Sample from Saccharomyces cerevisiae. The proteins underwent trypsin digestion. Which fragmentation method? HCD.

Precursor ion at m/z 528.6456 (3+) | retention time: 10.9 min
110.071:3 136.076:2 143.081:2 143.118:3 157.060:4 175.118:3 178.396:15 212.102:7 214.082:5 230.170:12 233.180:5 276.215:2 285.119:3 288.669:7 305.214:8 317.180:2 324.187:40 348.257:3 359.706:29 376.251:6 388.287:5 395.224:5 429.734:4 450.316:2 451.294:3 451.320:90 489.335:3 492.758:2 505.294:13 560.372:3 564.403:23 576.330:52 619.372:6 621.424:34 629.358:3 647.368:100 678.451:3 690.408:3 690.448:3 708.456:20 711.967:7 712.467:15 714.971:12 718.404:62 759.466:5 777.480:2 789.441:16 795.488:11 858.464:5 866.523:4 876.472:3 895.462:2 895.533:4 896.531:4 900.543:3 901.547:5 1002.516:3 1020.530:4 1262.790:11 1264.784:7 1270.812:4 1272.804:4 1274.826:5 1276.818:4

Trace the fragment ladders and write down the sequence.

Precursor m/z 528.6456, charge 3+, neutral mass 1582.915 Da.

Series: y; read from: C-terminus; start: water plus a proton (19.018):
y1 451.320: +432.302 = K(+304.21)
y2 564.403: +113.083 = L/I
y3 621.424: +57.021 = G
y4 708.456: +87.032 = S
y5 795.488: +87.032 = S
y6 866.523: +71.035 = A
From the final y ion to the full peptide (MH+): 717.40 = a gap, not read here

b fragments, read from the N-terminus, starting with one proton (1.007):
b1 376.251: +375.244 = A with the terminal +304.21
b2 505.294: +129.043 = E
b3 576.330: +71.036 = A
b4 647.368: +71.038 = A
b5 718.404: +71.036 = A
b6 789.441: +71.037 = A
b7 876.472: +87.031 = S
b9 1020.530: +144.058 = tentatively G + S, order unknown
From the final b ion to the full peptide (MH+, water subtracted): 545.38 = tentatively K(+304.21) + L/I, order unknown

The peptide in the match is [TMTpro]-AEAAAASSGLK[TMTpro], at 1582.918 Da by calculation. The mass differences alone cannot distinguish L from I.

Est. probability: 99%
Peak assignments:
143.08,int(AA)
305.21,intact tag
348.26,a1
376.25,b1
451.32,y1
505.29,b2
564.40,y2
576.33,b3
619.37,a4
621.42,y3
629.36,b4-H2O
647.37,b4
690.41,a5
690.45,y4-H2O
708.46,y4
718.40,b5
777.48,y5-H2O
789.44,b6
795.49,y5
858.46,b7-H2O
866.52,y6
876.47,b7
1002.52,b9-H2O
1020.53,b9